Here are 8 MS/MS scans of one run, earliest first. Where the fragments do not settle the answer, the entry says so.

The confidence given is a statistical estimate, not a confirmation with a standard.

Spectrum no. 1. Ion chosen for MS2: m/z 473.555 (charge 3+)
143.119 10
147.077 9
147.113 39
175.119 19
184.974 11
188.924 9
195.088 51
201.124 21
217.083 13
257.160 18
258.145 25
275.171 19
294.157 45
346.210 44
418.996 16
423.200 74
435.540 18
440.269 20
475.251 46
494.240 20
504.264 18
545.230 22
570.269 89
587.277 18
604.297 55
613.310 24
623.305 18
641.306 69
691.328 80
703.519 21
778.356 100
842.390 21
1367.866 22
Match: GHVEFASSEEAQK (prob. 99%)
Monoisotopic mass: 1417.6474 Da
Interpreted peaks: 147.113 -> y1 +K; 275.171 -> y2 +Q; 346.210 -> y3 +A; 475.251 -> y4 +E; 604.297 -> y5 +E; 691.328 -> y6 +S; 778.356 -> y7 +S; 195.088 -> b2 +GH; 294.157 -> b3 +V; 423.200 -> b4 +E; 570.269 -> b5 +F; 641.306 -> b6 +A; 257.160 -> y2-18; 258.145 -> y2-17; 613.310 -> a6; 217.083 -> int(SE)

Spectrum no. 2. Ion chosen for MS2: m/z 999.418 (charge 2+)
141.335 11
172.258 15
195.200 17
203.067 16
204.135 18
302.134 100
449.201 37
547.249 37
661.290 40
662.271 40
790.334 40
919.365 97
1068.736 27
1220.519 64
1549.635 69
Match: SDVFSDQSNVEENGNGN[Deamidated]GK (prob. 60%) / SDVFSDQSNVEENGN[Deamidated]GNGK (prob. 25%) / other (prob. 15%)
The fragments leave the site open.
Interpreted peaks, taking the likeliest candidate: 204.135 -> y2 +GK; 547.249 -> y6; 661.290 -> y7 +N; 790.334 -> y8 +E; 919.365 -> y9 +E; 1549.635 -> y15; 203.067 -> b2 +SD; 302.134 -> b3 +V; 449.201 -> b4 +F

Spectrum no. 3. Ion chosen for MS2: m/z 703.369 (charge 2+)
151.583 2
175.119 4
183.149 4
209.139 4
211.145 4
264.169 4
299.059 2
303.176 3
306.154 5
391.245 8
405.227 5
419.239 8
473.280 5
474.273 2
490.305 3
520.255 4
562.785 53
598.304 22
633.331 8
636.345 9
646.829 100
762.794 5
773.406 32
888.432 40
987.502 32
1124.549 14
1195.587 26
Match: IPAHVDHYGLGAR (prob. 99%)
Monoisotopic mass: 1404.7262 Da
Interpreted peaks: 175.119 -> y1 +R; 303.176 -> y3 +GA; 473.280 -> y5 +GL; 636.345 -> y6 +Y; 773.406 -> y7 +H; 888.432 -> y8 +D; 987.502 -> y9 +V; 1124.549 -> y10 +H; 562.785 -> y10^2+; 1195.587 -> y11 +A; 598.304 -> y11^2+; 646.829 -> y12^2+ +P; 211.145 -> b2 +IP; 419.239 -> b4 +AH; 633.331 -> b6 +VD; 264.169 -> b3-18; 183.149 -> a2; 391.245 -> a4; 306.154 -> int(PAH); 405.227 -> int(PAHV); 520.255 -> int(PAHVD)

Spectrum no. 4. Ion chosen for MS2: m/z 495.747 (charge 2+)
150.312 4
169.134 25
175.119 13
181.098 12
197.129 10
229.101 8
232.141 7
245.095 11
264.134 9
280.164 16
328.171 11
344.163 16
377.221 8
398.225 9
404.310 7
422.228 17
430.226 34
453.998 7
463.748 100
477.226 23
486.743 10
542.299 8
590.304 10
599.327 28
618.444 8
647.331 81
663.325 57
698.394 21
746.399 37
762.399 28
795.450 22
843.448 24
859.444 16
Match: M[Oxidation]PVGINMGR (prob. 95%)
Monoisotopic mass: 989.4787 Da
Protein: Probable alpha,alpha-trehalose-phosphate synthase [UDP-forming] 7 (TPS7, Q9LMI0)
Taxon: Arabidopsis thaliana
Interpreted peaks: 175.119 -> y1 +R; 232.141 -> y2 +G; 477.226 -> y4 +NM; 590.304 -> y5 +I; 647.331 -> y6 +G; 746.399 -> y7 +V; 843.448 -> y8 +P; 422.228 -> y8^2+; 245.095 -> b2 +M[Oxidation]P; 344.163 -> b3 +V; 181.098 -> b2-64; 280.164 -> b3-64; 463.748 -> precursor-64^2+; 486.743 -> precursor-18^2+

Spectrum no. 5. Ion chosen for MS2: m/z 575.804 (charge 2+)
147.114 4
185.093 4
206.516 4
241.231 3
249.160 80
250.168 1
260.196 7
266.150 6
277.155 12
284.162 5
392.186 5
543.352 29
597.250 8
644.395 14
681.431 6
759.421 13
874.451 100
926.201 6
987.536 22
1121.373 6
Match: YLDDTPSVIK (prob. 99%)
Monoisotopic mass: 1149.5918 Da
Interpreted peaks: 147.114 -> y1 +K; 260.196 -> y2 +I; 543.352 -> y5 +PSV; 644.395 -> y6 +T; 759.421 -> y7 +D; 874.451 -> y8 +D; 987.536 -> y9 +L; 277.155 -> b2 +YL; 392.186 -> b3 +D; 249.160 -> a2; 185.093 -> int(PS); 266.150 -> int(PSV-18); 284.162 -> int(PSV)

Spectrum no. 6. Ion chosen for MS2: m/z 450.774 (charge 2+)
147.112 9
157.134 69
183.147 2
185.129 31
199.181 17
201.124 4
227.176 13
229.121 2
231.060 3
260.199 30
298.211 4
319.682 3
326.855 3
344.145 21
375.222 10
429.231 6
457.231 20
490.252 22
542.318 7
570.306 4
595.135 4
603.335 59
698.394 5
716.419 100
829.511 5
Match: ALLLDDLK (prob. 99%)
Monoisotopic mass: 899.5328 Da
Interpreted peaks: 147.112 -> y1 +K; 260.199 -> y2 +L; 375.222 -> y3 +D; 490.252 -> y4 +D; 603.335 -> y5 +L; 716.419 -> y6 +L; 829.511 -> y7 +L; 185.129 -> b2 +AL; 298.211 -> b3 +L; 157.134 -> a2; 199.181 -> int(LL-28); 201.124 -> int(LD-28); 227.176 -> int(LL); 229.121 -> int(LD); 231.060 -> int(DD); 344.145 -> int(LDD); 457.231 -> int(LLDD)

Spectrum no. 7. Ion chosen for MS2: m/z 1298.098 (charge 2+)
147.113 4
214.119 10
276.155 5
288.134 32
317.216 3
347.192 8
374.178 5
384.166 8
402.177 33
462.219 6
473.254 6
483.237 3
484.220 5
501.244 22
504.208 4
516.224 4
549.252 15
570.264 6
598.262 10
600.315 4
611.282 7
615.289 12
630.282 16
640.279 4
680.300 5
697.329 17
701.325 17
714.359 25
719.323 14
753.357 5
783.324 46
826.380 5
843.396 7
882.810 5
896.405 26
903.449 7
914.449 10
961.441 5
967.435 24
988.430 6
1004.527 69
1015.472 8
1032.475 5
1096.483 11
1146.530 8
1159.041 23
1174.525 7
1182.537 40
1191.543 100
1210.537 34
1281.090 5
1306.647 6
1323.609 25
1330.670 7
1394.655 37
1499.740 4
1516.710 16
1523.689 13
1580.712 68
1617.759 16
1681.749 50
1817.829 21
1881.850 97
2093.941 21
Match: VNPW[Trp->Kynurenin]NVEATGEALNEALSM[Oxidation]SDAEK (prob. 90%)
Monoisotopic mass: 2594.1806 Da
Protein: Probable alpha,alpha-trehalose-phosphate synthase [UDP-forming] 7 (TPS7, Q9LMI0)
Taxon: Arabidopsis thaliana
Interpreted peaks: 147.113 -> y1 +K; 276.155 -> y2 +E; 347.192 -> y3 +A; 462.219 -> y4 +D; 549.252 -> y5 +S; 783.324 -> y7 +SM[Oxidation]; 896.405 -> y8 +L; 967.435 -> y9 +A; 1096.483 -> y10 +E; 1210.537 -> y11 +N; 1323.609 -> y12 +L; 1394.655 -> y13 +A; 1523.689 -> y14 +E; 1580.712 -> y15 +G; 1681.749 -> y16 +T; 1881.850 -> y18 +EA; 1191.543 -> y22^2+; 214.119 -> b2 +VN; 501.244 -> b4 +PW[Trp->Kynurenin]; 615.289 -> b5 +N; 714.359 -> b6 +V; 843.396 -> b7 +E; 914.449 -> b8 +A; 1015.472 -> b9 +T; 719.323 -> y7-64; 1146.530 -> y11-64; 1516.710 -> y15-64; 1617.759 -> y16-64; 1817.829 -> y18-64; 1182.537 -> y22-18^2+; 483.237 -> b4-18; 484.220 -> b4-17; 598.262 -> b5-17; 697.329 -> b6-17; 826.380 -> b7-17; 473.254 -> a4; 288.134 -> int(PW[Trp->Kynurenin]); 402.177 -> int(NPW[Trp->Kynurenin]); 516.224 -> int(NPW[Trp->Kynurenin]N); 701.325 -> int(PW[Trp->Kynurenin]NVEA)

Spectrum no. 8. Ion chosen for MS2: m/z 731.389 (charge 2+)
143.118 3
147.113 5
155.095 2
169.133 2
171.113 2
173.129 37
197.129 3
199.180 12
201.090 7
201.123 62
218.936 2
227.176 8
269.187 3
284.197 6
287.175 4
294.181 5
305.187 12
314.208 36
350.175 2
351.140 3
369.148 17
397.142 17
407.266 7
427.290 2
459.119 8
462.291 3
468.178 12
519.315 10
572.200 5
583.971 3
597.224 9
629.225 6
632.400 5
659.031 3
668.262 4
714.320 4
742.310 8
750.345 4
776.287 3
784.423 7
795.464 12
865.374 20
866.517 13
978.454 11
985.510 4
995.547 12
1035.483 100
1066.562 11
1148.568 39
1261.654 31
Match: TVLLGIDD[Dehydrated]MDIFK (prob. 40%) / TVLLGIDDMD[Dehydrated]IFK (prob. 40%) / other (prob. 20%)
The fragments leave the site open.
Protein: Probable alpha,alpha-trehalose-phosphate synthase [UDP-forming] 7 (TPS7, Q9LMI0)
Taxon: Arabidopsis thaliana
Interpreted peaks, taking the likeliest candidate: 147.113 -> y1 +K; 294.181 -> y2 +F; 407.266 -> y3 +I; 750.345 -> y6 +D[Dehydrated]MD; 865.374 -> y7 +D; 978.454 -> y8 +I; 1035.483 -> y9 +G; 1148.568 -> y10 +L; 1261.654 -> y11 +L; 201.123 -> b2 +TV; 314.208 -> b3 +L; 427.290 -> b4 +L; 173.129 -> a2; 143.118 -> int(LG-28); 171.113 -> int(LG); 199.180 -> int(LL-28); 227.176 -> int(LL); 284.197 -> int(LLG); 459.119 -> int(DD[Dehydrated]MD)

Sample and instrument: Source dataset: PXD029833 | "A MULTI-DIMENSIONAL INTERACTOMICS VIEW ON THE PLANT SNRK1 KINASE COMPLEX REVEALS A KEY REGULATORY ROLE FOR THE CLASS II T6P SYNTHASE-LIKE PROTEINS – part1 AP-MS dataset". The origin of the sample is Arabidopsis thaliana. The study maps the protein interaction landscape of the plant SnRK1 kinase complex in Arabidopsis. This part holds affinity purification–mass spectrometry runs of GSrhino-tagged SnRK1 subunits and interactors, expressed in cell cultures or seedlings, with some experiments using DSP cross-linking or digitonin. The protease used was trypsin.